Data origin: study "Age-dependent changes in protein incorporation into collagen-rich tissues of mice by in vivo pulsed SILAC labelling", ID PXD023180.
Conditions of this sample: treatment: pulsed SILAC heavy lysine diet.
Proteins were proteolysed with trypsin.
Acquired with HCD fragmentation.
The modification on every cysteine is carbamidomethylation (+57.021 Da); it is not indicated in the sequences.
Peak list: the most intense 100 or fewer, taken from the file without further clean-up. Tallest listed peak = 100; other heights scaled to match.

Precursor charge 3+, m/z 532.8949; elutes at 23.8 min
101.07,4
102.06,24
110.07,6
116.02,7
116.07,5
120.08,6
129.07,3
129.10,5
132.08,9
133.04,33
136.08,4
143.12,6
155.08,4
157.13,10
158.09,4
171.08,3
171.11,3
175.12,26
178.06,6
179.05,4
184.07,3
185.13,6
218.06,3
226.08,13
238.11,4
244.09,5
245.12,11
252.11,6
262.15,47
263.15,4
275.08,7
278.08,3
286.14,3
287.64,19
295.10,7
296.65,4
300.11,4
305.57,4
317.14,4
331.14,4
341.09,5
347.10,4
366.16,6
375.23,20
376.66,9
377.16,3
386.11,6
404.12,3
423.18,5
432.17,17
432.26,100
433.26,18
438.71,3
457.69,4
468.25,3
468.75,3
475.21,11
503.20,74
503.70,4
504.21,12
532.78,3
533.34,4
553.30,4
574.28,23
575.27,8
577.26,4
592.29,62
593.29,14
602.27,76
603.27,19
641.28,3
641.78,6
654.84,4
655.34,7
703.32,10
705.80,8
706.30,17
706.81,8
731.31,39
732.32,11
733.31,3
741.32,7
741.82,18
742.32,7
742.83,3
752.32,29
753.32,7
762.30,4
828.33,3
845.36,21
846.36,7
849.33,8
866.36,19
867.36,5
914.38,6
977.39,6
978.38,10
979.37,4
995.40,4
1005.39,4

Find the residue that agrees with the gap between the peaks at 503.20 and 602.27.
The gap equals 99.07 and corresponds to valine (V), which has a residue mass of 99.07.

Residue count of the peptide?
Residue count: 13.

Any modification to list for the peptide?
The answer is no.

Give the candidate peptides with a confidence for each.
CRDAVENCCGISR, confident

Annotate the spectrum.
immonium E (102.06); a_1 (133.04); AV-CO internal (143.12); y_1-NH3 (158.09); AV internal (171.11); y_1 (175.12); CG internal (218.06); EN-H2O internal (226.08); EN internal (244.09); y_2-NH3 (245.12); b_4^2+ (252.11); y_2 (262.15); y_2 iso1 (263.15); NC internal (275.08); DAV internal (286.14); y_5-H2O^2+ (287.64); y_5^2+ (296.65); b_2-NH3 (300.11); b_2 (317.14); CGI internal (331.14); b_6^2+ (366.16); y_3 (375.23); y_6^2+ (376.66); y_6^2+ iso1 (377.16); ENC-H2O internal (386.11); ENC internal (404.12); b_7^2+ (423.18); b_3 (432.17); y_4 (432.26); y_4 iso1 (433.26); a_4 (475.21); b_4 (503.20); b_4 iso1 (504.21); y_5-H2O (574.28); y_5-NH3 (575.27); y_5 (592.29); y_5 iso1 (593.29); b_5 (602.27); b_5 iso1 (603.27); a_6 (703.32); b_6 (731.31); b_6 iso1 (732.32); b_6 iso2 (733.31); y_6 (752.32); y_6 iso1 (753.32); b_7-NH3 (828.33); b_7 (845.36); b_7 iso1 (846.36); y_7-NH3 (849.33); y_7 (866.36); y_7 iso1 (867.36); y_8-H2O (977.39); y_8-NH3 (978.38); y_8-NH3 iso1 (979.37); y_8 (995.40); b_8 (1005.39)

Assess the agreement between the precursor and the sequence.
Theory gives m/z 532.8940; the error is then +1.6 ppm.

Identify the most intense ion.
The m/z 432.26 peak is y_4, meaning the last 4 residues (GISR), charge 1+.

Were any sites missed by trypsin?
No cut occurred after R2, so the count is 1.